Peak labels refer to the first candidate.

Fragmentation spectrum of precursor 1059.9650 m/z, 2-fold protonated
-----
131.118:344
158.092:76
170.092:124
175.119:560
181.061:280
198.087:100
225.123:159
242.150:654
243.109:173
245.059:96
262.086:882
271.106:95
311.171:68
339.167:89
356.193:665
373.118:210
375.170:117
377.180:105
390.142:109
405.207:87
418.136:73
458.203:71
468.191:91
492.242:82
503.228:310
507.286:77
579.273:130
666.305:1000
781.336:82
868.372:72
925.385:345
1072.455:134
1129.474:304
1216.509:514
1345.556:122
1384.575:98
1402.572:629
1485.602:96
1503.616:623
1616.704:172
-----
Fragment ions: 175.12 -> y1 +R | 405.21 -> y3 +TE | 492.24 -> y4 +S | 579.27 -> y5 +S | 666.31 -> y6 +S | 781.34 -> y7 +D | 868.37 -> y8 +S | 925.39 -> y9 +G | 1072.46 -> y10 +F | 1129.47 -> y11 +G | 1216.51 -> y12 +S | 1345.56 -> y13 +E | 1402.57 -> y14 +G | 1503.62 -> y15 +T | 1616.70 -> y16 +I | 242.15 -> b2 +LQ | 356.19 -> b3 +N | 503.23 -> b4 +M(+15.99) | 158.09 -> y1-NH3 | 1485.60 -> y15-H2O | 225.12 -> b2-NH3 | 339.17 -> b3-NH3 | 243.11 -> int. QN | 262.09 -> int. NM(+15.99) | 375.17 -> int. NM(+15.99)I | 390.14 -> int. QNM(+15.99)
Proposed peptides:
* LQNM(+15.99)ITGESGFGSDSSSTER, probability 99%
Mass error: -0.8 ppm
Share of listed intensity explained: 82%
Bonds covered: 17 of 19
Protein: Uncharacterized protein (PTTT1_LOCUS30580, A0A8J9X5B4)

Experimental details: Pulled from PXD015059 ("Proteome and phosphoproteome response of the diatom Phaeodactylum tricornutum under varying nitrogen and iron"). Derived from Phaeodactylum tricornutum. Recorded for this sample: material: cells. Protease used: trypsin. MS instrument: LTQ Orbitrap Velos.